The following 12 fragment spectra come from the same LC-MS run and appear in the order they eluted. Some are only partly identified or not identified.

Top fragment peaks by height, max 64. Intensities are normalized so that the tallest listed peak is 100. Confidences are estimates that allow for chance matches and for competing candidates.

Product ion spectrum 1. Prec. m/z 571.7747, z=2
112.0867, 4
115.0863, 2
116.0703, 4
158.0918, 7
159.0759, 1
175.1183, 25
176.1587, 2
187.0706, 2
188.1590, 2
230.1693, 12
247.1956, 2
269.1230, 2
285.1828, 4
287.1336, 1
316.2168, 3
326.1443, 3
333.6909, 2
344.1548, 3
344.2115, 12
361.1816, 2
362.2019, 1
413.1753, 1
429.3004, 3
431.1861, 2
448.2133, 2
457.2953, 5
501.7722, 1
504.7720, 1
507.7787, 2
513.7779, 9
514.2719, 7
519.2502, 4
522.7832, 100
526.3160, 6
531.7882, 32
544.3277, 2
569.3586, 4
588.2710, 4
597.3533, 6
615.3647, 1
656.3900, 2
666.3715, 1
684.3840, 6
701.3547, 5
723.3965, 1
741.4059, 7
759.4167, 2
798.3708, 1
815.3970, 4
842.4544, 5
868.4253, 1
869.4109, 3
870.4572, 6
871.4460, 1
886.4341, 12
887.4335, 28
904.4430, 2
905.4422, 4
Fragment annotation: y_1 +R at 175.1183, y_3 +GE at 361.1816, y_4 +S at 448.2133, y_5 +A at 519.2502, b_1 +[TMT6plex]-N at 344.2115, b_2 +L at 457.2953, y_1-NH3 at 158.0918, y_2-NH3 at 287.1336, y_3-NH3 at 344.1548, y_4-NH3 at 431.1861, y_6-H3PO4 at 588.2710, y_7-H3PO4 at 701.3547, b_3-H3PO4 at 526.3160, b_4-H3PO4 at 597.3533, b_5-H3PO4 at 684.3840, b_6-H3PO4 at 741.4059, a_1 at 316.2168, a_2 at 429.3004, precursor-H3PO4++ at 522.7832, internal-AS at 159.0759, internal-GE at 187.0706, imm R-NH3 at 112.0867, whole tag at 230.1693
Candidate: [TMT6plex]-NLS[Phospho]ASGER [0.98]

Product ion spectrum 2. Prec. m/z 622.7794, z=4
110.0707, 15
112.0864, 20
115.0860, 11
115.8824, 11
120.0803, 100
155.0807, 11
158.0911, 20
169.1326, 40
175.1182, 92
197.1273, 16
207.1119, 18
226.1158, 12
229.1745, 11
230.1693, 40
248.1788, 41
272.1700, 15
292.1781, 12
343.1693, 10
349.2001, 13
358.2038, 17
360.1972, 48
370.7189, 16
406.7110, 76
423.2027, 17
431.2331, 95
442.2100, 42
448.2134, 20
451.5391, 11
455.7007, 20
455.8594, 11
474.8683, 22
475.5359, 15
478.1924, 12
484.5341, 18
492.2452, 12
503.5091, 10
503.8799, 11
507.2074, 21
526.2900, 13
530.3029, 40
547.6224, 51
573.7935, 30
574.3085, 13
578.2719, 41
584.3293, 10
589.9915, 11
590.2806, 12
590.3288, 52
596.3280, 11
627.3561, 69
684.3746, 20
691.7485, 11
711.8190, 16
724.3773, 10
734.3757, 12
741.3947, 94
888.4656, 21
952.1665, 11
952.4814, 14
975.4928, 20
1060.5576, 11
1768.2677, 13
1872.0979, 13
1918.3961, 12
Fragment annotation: y_1 +R at 175.1182, y_4 +GGA at 360.1972, y_5 +A at 431.2331, y_6 +V at 530.3029, y_7 +P at 627.3561, y_8 +G at 684.3746, y_9 +G at 741.3947, y_10 +F at 888.4656, y_11 +S at 975.4928, y_1-NH3 at 158.0911, y_4-NH3 at 343.1693, y_9-NH3 at 724.3773, b_3-H3PO4++ at 292.1781, b_4-H3PO4++ at 349.2001, internal-GP at 155.0807, internal-PV-CO at 169.1326, internal-PV at 197.1273, imm R-NH3 at 112.0864, imm F at 120.0803, whole tag at 230.1693
Candidate: [TMT6plex]-RQS[Phospho]NNGNDGM[Oxidation]GGSFGGPVAGGAR [0.90] or [TMT6plex]-RQSNNGNDGM[Oxidation]GGS[Phospho]FGGPVAGGAR [0.05]

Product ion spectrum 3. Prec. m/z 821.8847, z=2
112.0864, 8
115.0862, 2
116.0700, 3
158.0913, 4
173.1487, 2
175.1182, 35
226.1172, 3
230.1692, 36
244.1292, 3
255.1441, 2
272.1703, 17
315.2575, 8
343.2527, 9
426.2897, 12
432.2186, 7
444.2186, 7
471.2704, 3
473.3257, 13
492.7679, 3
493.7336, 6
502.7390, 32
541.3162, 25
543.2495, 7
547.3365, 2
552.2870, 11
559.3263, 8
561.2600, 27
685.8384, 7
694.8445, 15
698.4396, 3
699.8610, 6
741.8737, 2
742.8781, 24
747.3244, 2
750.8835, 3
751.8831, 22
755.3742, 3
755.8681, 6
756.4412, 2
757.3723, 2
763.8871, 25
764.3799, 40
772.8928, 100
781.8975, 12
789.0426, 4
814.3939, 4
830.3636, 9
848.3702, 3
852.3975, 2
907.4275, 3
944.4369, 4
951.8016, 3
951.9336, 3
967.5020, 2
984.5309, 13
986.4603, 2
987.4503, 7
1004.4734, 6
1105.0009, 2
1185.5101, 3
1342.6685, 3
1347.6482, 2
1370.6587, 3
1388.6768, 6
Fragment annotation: y_1 +R at 175.1182, y_3 +QE at 432.2186, y_4 +E at 561.2600, y_6 +AD at 747.3244, y_8 +TR at 1004.4734, y_8++ at 502.7390, b_1 +[TMT6plex]-L at 343.2527, y_1-NH3 at 158.0913, y_4-H2O at 543.2495, y_8-H2O at 986.4603, y_8-NH3 at 987.4503, y_8-H2O++ at 493.7336, b_2-H3PO4 at 426.2897, b_3-H3PO4 at 541.3162, b_7-H3PO4 at 984.5309, b_7-H3PO4++ at 492.7679, b_10-H3PO4 at 1370.6587, b_10-H3PO4++ at 685.8384, a_1 at 315.2575, precursor-H3PO4++ at 772.8928, internal-DTRA at 444.2186, imm R-NH3 at 112.0864, whole tag at 230.1692
Candidate: [TMT6plex]-LT[Phospho]DTRADEQER [0.95]

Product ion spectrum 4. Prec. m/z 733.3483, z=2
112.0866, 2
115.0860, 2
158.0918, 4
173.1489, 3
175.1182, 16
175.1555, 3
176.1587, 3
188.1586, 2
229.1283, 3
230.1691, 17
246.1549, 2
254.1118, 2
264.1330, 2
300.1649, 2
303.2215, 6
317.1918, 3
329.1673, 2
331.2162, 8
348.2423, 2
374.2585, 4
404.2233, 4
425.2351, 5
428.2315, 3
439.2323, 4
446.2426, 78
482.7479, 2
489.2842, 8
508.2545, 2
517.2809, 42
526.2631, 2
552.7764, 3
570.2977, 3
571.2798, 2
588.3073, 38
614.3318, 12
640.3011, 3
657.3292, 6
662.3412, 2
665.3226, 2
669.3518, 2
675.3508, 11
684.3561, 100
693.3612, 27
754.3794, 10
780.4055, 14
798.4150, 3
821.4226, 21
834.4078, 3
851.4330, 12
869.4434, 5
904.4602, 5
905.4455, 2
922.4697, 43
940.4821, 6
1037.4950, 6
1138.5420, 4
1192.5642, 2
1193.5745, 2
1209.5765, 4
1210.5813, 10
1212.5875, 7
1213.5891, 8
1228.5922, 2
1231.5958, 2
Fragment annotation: y_1 +R at 175.1182, y_2 +A at 246.1549, y_3 +A at 317.1918, y_4 +S at 404.2233, y_6 +PS at 588.3073, b_1 +[TMT6plex]-T at 331.2162, b_2 +D at 446.2426, b_3 +A at 517.2809, b_4 +P at 614.3318, y_1-NH3 at 158.0918, y_2-NH3 at 229.1283, y_3-NH3 at 300.1649, y_6-H2O at 570.2977, y_6-NH3 at 571.2798, y_7-H3PO4 at 657.3292, y_7-H3PO4++ at 329.1673, y_8-H3PO4 at 754.3794, y_9-H3PO4 at 851.4330, y_10-H3PO4 at 922.4697, y_11-H3PO4 at 1037.4950, b_2-H2O at 428.2315, b_6-H3PO4 at 780.4055, a_1 at 303.2215, a_3 at 489.2842, precursor-H3PO4++ at 684.3561, imm R-NH3 at 112.0866, whole tag at 230.1691
Candidate: [TMT6plex]-TDAPPS[Phospho]PSSAAR [0.99]

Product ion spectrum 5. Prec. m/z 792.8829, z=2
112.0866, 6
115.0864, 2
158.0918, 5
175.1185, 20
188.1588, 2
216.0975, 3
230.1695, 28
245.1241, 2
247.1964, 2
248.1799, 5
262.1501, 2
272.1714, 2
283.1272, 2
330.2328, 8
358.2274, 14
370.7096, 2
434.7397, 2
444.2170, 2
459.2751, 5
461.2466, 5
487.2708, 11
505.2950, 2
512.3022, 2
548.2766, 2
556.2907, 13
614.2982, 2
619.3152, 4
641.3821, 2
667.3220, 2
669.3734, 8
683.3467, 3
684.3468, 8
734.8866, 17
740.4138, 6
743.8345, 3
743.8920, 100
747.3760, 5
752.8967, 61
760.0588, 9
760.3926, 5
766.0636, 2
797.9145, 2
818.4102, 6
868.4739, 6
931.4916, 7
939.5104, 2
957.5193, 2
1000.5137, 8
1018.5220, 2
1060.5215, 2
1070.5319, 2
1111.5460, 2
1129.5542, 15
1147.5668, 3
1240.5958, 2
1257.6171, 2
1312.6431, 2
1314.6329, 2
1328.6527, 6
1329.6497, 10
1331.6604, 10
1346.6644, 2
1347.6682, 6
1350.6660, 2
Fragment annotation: y_1 +R at 175.1185, y_2 +S at 262.1501, y_5 +GAA at 461.2466, y_6 +S at 548.2766, y_7 +A at 619.3152, y_8 +Q at 747.3760, y_9 +A at 818.4102, y_10 +L at 931.4916, b_1 +[TMT6plex]-Q at 358.2274, b_2 +E at 487.2708, y_1-NH3 at 158.0918, y_2-NH3 at 245.1241, y_5-NH3 at 444.2170, y_11-H3PO4 at 1000.5137, y_12-H3PO4 at 1129.5542, b_3-H3PO4 at 556.2907, b_4-H3PO4 at 669.3734, b_5-H3PO4 at 740.4138, b_6-H3PO4 at 868.4739, b_7-H3PO4 at 939.5104, a_1 at 330.2328, a_2 at 459.2751, precursor-H3PO4++ at 743.8920, internal-ASG at 216.0975, imm R-NH3 at 112.0866, whole tag at 230.1695
Candidate: [TMT6plex]-QES[Phospho]LAQASGAASR [0.99]

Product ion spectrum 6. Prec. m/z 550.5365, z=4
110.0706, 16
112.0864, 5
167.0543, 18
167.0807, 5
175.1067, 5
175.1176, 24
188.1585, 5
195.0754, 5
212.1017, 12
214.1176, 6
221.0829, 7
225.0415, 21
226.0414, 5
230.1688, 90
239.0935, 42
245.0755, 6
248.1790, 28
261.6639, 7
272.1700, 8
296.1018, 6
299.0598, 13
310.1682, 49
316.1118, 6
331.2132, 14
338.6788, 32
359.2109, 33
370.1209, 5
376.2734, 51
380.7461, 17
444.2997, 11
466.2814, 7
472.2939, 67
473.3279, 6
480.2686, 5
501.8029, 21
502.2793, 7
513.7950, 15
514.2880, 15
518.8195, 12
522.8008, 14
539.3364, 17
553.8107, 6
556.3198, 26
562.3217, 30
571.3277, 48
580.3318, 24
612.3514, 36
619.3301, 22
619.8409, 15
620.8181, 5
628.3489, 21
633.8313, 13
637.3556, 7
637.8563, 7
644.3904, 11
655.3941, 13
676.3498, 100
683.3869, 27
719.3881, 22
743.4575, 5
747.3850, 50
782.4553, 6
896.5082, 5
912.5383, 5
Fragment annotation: y_1 +K[TMT6plex] at 376.2734, y_3++ +ER at 331.2132, y_4++ +V at 380.7461, b_1 +[TMT6plex]-E at 359.2109, b_2 +I at 472.2939, b_3 +M[Oxidation] at 619.3301, b_4 +G at 676.3498, b_5 +A at 747.3850, y_3-NH3 at 644.3904, y_4-NH3 at 743.4575, y_7-H3PO4++ at 522.8008, y_8-H3PO4++ at 571.3277, y_9-H3PO4++ at 628.3489, b_4-CH4SO at 612.3514, b_5-CH4SO at 683.3869, b_6-CH4SO at 782.4553, a_2 at 444.2997, a_5 at 719.3881, imm R-NH3 at 112.0864, whole tag at 230.1688
Candidate: [TMT6plex]-EIM[Oxidation]GAVNPNS[Phospho]TVERK[TMT6plex] [0.85] or [TMT6plex]-EIM[Oxidation]GAVNPNST[Phospho]VERK[TMT6plex] [0.15]

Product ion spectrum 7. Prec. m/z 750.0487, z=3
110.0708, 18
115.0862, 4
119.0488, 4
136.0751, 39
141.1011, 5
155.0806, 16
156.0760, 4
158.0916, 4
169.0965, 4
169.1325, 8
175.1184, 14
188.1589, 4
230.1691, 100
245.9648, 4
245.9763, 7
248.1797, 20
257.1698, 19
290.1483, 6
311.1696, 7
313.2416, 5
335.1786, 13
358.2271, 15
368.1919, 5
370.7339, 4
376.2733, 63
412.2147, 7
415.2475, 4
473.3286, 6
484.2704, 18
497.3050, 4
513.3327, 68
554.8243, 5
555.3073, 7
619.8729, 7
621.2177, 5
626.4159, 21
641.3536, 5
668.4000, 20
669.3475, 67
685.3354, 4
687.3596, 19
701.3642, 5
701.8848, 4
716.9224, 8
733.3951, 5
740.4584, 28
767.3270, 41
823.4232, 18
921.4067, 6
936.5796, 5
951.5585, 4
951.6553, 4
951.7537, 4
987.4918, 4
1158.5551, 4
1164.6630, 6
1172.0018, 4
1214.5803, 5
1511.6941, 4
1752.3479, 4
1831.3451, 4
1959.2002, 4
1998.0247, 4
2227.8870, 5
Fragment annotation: y_1 +K[TMT6plex] at 376.2733, y_2 +H at 513.3327, y_2++ at 257.1698, y_3 +L at 626.4159, y_4 +N at 740.4584, y_4++ at 370.7339, y_6 +PV at 936.5796, y_7++ +G at 497.3050, y_10 +GGG at 1164.6630, b_1 +[TMT6plex]-Q at 358.2271, b_2 +G at 415.2475, b_5 +S[Phospho]AN at 767.3270, b_7 +PG at 921.4067, b_3-H3PO4 at 484.2704, b_4-H3PO4 at 555.3073, b_5-H3PO4 at 669.3475, b_7-H3PO4 at 823.4232, b_12-H3PO4 at 1214.5803, internal-PG at 155.0806, internal-PVN at 311.1696, internal-GPVN at 368.1919, imm H at 110.0708, imm Y at 136.0751, whole tag at 230.1691
Candidate: [TMT6plex]-QGS[Phospho]ANPGYGGGGPVNLHK[TMT6plex] [0.99]

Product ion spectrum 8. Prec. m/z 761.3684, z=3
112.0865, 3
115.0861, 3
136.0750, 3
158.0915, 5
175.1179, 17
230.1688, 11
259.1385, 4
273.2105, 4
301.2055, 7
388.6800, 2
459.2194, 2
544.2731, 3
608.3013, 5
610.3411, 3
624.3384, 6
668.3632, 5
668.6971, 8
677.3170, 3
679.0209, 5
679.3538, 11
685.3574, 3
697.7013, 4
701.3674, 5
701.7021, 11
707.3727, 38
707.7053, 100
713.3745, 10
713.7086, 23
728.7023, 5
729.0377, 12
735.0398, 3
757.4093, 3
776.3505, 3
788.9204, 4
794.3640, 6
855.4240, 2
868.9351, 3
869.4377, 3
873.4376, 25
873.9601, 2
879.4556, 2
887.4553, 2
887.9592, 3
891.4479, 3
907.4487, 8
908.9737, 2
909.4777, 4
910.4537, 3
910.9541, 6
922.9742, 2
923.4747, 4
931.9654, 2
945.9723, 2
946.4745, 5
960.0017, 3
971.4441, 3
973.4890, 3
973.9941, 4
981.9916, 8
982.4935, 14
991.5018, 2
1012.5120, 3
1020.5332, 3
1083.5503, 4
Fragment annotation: y_1 +R at 175.1179, y_6 at 608.3013, b_1 +[TMT6plex]-A at 301.2055, b_6 at 971.4441, y_1-NH3 at 158.0915, y_2-NH3 at 259.1385, y_7-H3PO4 at 677.3170, y_9-H3PO4 at 873.4376, y_16-H3PO4++ at 868.9351, b_3-CH4SO at 544.2731, b_6-CH4SO at 907.4487, b_7-CH4SO at 1020.5332, b_12-H3PO4++ at 788.9204, a_1 at 273.2105, precursor-H3PO4+++ at 728.7023, imm R-NH3 at 112.0865, imm Y at 136.0750, whole tag at 230.1688, precursor-H3PO4+++ isotope at 729.0377, y_16-H3PO4++ isotope at 869.4377
Candidate: [TMT6plex]-AM[Oxidation]C[Carbamidomethyl]YSLLARPVS[Phospho]SSSATR [0.75]

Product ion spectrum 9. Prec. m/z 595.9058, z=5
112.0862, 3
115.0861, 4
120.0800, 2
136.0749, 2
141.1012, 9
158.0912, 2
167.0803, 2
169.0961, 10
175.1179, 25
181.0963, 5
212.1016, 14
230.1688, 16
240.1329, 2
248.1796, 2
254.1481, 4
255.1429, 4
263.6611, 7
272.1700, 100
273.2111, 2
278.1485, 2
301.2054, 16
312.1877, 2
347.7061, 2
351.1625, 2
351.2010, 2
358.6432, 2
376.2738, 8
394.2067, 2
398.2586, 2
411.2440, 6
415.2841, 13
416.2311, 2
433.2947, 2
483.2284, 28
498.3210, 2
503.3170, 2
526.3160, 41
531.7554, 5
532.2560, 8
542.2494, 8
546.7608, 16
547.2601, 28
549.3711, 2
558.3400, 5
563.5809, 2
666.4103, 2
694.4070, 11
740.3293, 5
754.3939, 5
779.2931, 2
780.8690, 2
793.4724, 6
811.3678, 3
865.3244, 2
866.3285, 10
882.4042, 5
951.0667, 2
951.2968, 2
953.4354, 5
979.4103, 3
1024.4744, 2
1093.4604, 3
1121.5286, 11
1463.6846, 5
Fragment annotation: y_1 +R at 175.1179, y_2 +P at 272.1700, y_6 at 754.3939, b_1 +[TMT6plex]-A at 301.2054, b_2 +P at 398.2586, b_3 +Q at 526.3160, b_5 +PA at 694.4070, b_6 +V at 793.4724, y_1-NH3 at 158.0912, y_2-NH3 at 255.1429, a_1 at 273.2111, a_3 at 498.3210, a_5 at 666.4103, internal-PA-CO at 141.1012, internal-PA at 169.0961, internal-PN at 212.1016, internal-APA at 240.1329, internal-PQPA at 394.2067, internal-DPNR at 483.2284, imm R-NH3 at 112.0862, whole tag at 230.1688
Candidate: [TMT6plex]-APQPAVGLT[Phospho]PPSSAPAAAAAADPNRDPR [0.65] or [TMT6plex]-APQPAVGLTPPSS[Phospho]APAAAAAADPNRDPR [0.10] or [TMT6plex]-APQPAVGLTPPS[Phospho]SAPAAAAAADPNRDPR [0.10]

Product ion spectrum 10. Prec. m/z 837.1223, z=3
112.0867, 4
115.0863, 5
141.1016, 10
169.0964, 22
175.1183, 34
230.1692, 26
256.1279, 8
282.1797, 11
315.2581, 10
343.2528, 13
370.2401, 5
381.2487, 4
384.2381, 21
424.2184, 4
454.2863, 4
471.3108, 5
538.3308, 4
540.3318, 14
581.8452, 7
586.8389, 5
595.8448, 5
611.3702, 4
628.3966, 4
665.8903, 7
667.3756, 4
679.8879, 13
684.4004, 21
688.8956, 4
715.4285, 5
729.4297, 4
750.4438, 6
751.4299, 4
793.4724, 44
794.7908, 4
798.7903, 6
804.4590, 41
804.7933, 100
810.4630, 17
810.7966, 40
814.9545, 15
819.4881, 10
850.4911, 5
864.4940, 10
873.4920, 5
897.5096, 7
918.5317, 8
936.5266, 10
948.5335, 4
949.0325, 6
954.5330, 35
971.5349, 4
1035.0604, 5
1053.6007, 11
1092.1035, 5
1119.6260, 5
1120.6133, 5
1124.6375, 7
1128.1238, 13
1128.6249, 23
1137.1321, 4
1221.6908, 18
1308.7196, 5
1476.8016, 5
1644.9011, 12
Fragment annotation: y_1 +R at 175.1183, y_6 at 684.4004, y_9 +GGV at 897.5096, y_10 +G at 954.5330, y_11 +V at 1053.6007, y_12 +A at 1124.6375, y_13 +P at 1221.6908, y_14 +S at 1308.7196, y_16 +PA at 1476.8016, y_18 +PA at 1644.9011, y_20++ +AR at 936.5266, b_1 +[TMT6plex]-I at 343.2528, b_2 +Q at 471.3108, y_6-NH3 at 667.3756, y_22-H3PO4++ at 1035.0604, b_2-NH3 at 454.2863, b_3-H3PO4 at 540.3318, b_4-H3PO4 at 611.3702, b_5-H3PO4++ at 384.2381, b_5-H2O++ at 424.2184, b_10-H3PO4++ at 595.8448, b_12-H3PO4++ at 679.8879, b_16-H3PO4++ at 814.9545, b_17-H3PO4++ at 864.4940, b_19-H3PO4++ at 948.5335, a_1 at 315.2581, precursor-H3PO4+++ at 804.4590, internal-PA-CO at 141.1016, internal-PA at 169.0964, internal-PAS at 256.1279, internal-PAL at 282.1797, internal-VPAL at 381.2487, imm R-NH3 at 112.0867, whole tag at 230.1692, precursor-H3PO4+++ isotope at 804.7933, b_19-H3PO4++ isotope at 949.0325
Candidate: [TMT6plex]-IQS[Phospho]ARPAPASPAVGGGVPALVER [0.99]

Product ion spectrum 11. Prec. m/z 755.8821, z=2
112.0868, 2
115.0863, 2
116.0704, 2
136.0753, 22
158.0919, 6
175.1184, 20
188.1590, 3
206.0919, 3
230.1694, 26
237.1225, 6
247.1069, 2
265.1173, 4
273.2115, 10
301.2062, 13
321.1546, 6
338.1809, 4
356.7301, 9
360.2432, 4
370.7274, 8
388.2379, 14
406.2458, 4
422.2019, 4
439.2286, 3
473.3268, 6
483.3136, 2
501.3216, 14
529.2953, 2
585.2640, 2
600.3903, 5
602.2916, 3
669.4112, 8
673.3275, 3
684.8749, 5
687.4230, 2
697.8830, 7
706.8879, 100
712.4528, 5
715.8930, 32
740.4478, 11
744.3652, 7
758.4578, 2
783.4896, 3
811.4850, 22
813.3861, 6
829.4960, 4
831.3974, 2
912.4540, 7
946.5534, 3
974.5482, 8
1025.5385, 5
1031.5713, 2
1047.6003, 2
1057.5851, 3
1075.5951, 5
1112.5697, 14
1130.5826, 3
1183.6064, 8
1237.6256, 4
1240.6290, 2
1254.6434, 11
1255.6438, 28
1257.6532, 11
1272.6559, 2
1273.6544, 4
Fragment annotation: y_1 +R at 175.1184, y_2 +Y at 338.1809, y_3 +T at 439.2286, y_4 +Y at 602.2916, y_5 +A at 673.3275, y_6 +A at 744.3652, b_1 +[TMT6plex]-A at 301.2062, b_2 +S at 388.2379, b_3 +L at 501.3216, b_4 +V at 600.3903, y_1-NH3 at 158.0919, y_2-NH3 at 321.1546, y_3-NH3 at 422.2019, y_4-NH3 at 585.2640, y_7-H3PO4 at 813.3861, y_8-H3PO4 at 912.4540, y_9-H3PO4 at 1025.5385, y_10-H3PO4 at 1112.5697, b_3-H2O at 483.3136, b_5-H3PO4 at 669.4112, b_6-H3PO4 at 740.4478, b_7-H3PO4 at 811.4850, b_8-H3PO4 at 974.5482, b_9-H3PO4 at 1075.5951, a_1 at 273.2115, a_2 at 360.2432, a_3 at 473.3268, precursor-H3PO4++ at 706.8879, internal-YT-CO at 237.1225, internal-YT-H2O at 247.1069, internal-YT at 265.1173, imm R-NH3 at 112.0868, imm Y at 136.0753, whole tag at 230.1694
Candidate: [TMT6plex]-ASLVS[Phospho]AAYTYR [0.99]

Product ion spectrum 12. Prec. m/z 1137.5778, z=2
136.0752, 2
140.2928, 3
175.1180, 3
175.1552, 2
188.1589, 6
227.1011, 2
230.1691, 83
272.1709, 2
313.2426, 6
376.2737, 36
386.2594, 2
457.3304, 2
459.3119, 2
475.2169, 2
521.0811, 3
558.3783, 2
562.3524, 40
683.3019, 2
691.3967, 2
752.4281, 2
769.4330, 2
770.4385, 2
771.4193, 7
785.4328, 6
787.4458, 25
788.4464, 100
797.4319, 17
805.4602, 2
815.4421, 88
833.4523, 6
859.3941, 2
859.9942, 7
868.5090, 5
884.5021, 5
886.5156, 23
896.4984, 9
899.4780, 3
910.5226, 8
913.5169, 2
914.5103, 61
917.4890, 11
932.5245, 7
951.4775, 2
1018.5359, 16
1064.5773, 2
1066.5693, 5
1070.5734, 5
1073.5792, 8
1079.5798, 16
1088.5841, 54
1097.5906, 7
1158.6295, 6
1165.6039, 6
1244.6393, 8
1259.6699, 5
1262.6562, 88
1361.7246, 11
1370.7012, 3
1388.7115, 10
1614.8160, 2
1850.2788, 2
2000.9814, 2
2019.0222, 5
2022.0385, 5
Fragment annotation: y_1 +K[TMT6plex] at 376.2737, y_2 +W at 562.3524, y_3 +E at 691.3967, y_4 +P at 788.4464, y_5 +E at 917.4890, y_6 +T at 1018.5359, y_7 +F at 1165.6039, y_8 +P at 1262.6562, y_9 +V at 1361.7246, y_10++ +K[TMT6plex] at 859.9942, y_11++ +T at 910.5226, y_4-H2O at 770.4385, y_4-NH3 at 771.4193, y_5-H2O at 899.4780, y_8-H2O at 1244.6393, b_6-H3PO4 at 815.4421, b_7-H3PO4 at 914.5103, b_9-H3PO4 at 1158.6295, b_10-H3PO4 at 1259.6699, b_11-H3PO4 at 1388.7115, b_13-H3PO4 at 1614.8160, precursor-H3PO4++ at 1088.5841, internal-EP at 227.1011, internal-K[TMT6plex]V at 457.3304, internal-TK[TMT6plex] at 459.3119, internal-PFTE at 475.2169, internal-TK[TMT6plex]V at 558.3783, whole tag at 230.1691
Candidate: [Acetyl]-S[Phospho]GSTTK[TMT6plex]VPFTEPEWK[TMT6plex] [0.80] or [Acetyl]-SGST[Phospho]TK[TMT6plex]VPFTEPEWK[TMT6plex] [0.10] or [Acetyl]-SGS[Phospho]TTK[TMT6plex]VPFTEPEWK[TMT6plex] [0.05]

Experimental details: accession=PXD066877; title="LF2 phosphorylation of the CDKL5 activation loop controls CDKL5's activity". Species: Chlamydomonas reinhardtii. Conditions of this sample: method: TMT 6-plex, Q Exactive Plus. Proteins were digested with trypsin. Dissociation method: HCD.